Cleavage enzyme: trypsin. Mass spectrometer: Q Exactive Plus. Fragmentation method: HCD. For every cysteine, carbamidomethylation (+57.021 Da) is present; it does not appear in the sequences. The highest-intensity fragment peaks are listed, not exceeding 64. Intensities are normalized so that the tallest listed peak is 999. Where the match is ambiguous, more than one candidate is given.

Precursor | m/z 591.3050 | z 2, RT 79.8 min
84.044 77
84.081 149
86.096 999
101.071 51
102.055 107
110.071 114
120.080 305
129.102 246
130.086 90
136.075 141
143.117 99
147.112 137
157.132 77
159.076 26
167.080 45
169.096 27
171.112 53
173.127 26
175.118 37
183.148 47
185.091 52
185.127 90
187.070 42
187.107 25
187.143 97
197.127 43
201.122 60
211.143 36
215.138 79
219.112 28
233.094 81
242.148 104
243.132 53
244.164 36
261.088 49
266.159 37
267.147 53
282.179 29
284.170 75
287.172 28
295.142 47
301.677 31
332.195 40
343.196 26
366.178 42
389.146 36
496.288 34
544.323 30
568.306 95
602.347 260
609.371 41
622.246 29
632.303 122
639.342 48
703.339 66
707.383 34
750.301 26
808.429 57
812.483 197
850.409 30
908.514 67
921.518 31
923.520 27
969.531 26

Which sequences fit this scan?
EMITYFIHK
Reliability: 0.99

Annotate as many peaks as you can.
84.04 (imm. E-18), 84.08 (imm. K-17), 86.10 (imm. L/I), 102.06 (a1), 110.07 (imm. H), 120.08 (imm. F), 129.10 (y1-18), 130.09 (y1-17), 136.08 (imm. Y), 147.11 (y1), 187.14 (internal IT-28), 197.13 (internal IT-18), 215.14 (internal IT), 233.09 (a2), 261.09 (b2), 266.16 (y2-18), 267.15 (y2-17), 284.17 (y2), 544.32 (y4), 707.38 (y5), 808.43 (y6), 921.52 (y7)

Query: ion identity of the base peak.
It is imm. L/I at m/z 86.096: the immonium ion of leucine or isoleucine.

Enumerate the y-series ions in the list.
y1, y2, y4, y5, y6 and y7.

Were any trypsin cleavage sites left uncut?
No site was missed.